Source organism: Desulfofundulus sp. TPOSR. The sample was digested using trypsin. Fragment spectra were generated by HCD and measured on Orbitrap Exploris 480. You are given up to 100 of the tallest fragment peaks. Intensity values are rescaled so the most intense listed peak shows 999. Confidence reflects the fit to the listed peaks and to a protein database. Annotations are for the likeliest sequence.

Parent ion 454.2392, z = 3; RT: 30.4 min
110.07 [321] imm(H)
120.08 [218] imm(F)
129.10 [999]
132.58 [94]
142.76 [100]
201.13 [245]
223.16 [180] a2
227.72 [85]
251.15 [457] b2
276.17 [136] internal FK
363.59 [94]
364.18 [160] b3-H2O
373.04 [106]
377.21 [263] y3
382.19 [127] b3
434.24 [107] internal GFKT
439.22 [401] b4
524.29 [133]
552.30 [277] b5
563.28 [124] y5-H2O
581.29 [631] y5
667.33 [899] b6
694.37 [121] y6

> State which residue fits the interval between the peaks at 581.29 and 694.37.
With a residue mass of 113.08, leucine or isoleucine (L/I) matches the gap of 113.08.

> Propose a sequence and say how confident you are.
1) HLMGIDLGFKTE (very strong, 99%)